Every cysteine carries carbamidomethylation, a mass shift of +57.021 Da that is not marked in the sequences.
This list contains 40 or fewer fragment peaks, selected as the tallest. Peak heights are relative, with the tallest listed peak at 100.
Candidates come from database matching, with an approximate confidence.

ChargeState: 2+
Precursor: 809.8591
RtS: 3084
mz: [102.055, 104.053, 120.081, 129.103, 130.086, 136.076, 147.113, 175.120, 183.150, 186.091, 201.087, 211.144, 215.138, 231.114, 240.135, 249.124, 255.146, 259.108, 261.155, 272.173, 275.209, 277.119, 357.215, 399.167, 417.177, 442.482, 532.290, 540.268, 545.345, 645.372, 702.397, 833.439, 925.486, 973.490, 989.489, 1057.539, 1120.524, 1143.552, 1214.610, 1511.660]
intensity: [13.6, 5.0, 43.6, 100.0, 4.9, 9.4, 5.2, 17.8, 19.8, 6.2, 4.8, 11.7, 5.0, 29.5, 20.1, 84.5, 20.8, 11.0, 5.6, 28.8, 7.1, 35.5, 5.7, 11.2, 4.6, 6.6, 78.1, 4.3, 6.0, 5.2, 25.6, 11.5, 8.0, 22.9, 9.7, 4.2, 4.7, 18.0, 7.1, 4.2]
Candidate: EFASM[+15.9949]GM[+15.9949]MGLPYPR
Confidence in the match: 0.95
Elemental formula: C70H107N17O21S3 | Theoretical neutral mass: 1617.6990 Da | Mass error: +2.9 ppm | Bonds covered: 7 of 13 | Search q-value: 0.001 | Protein: Cyclohex-1-ene-1-carbonyl-CoA dehydrogenase (FUT82_13575, A0A0B7GZ80) | Residues: 44-57 | Measured neutral mass: 1617.704 Da | Order not shown by the fragments: E1-F2, A3-M7, P11-Y12
Explained peaks:
175.12  y1
272.17  y2
532.29  y4
645.37  y5
702.40  y6
833.44  y7
277.12  b2
255.15  y2-NH3
259.11  b2-H2O
417.18  b4-H2O
102.06  a1
249.12  a2
183.15  internal-LP-CO
211.14  internal-LP
104.05  imm(M)
120.08  imm(F)
136.08  imm(Y)

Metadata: The peptides result from digestion with trypsin. Source instrument: Q Exactive.